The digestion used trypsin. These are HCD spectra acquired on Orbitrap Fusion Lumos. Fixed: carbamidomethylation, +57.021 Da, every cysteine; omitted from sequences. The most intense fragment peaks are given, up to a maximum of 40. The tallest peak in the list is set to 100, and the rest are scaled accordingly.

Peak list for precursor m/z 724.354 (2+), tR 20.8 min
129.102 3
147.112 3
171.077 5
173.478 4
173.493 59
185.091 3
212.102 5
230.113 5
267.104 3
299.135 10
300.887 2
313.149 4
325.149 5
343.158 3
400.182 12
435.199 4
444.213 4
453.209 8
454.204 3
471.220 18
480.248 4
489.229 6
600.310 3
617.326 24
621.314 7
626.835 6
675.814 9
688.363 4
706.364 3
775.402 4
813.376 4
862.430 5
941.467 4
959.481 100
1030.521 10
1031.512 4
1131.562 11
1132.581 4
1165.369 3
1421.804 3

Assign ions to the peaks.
[(129.102, "y1-H2O"), (147.112, "y1"), (171.077, "b2-H2O"), (185.091, "int(PS)"), (212.102, "int(TQ-H2O)"), (230.113, "int(TQ)"), (299.135, "b3-H2O"), (400.182, "b4-H2O"), (471.220, "b5-H2O"), (480.248, "y10^2"), (489.229, "b5"), (600.310, "y6-NH3"), (617.326, "y6"), (621.314, "y13-H2O^2"), (688.363, "y7"), (775.402, "y8"), (813.376, "b9-H2O"), (862.430, "y9"), (941.467, "y10-H2O"), (959.481, "y10"), (1030.521, "y11"), (1131.562, "y12")]

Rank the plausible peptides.
STQTAPSSAPSTGQK
Assignment confidence: very strong, 99%

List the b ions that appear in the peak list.
b5.

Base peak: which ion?
The peak at m/z 959.481 belongs to y10, i.e. the last 10 residues (PSSAPSTGQK), charge 1+.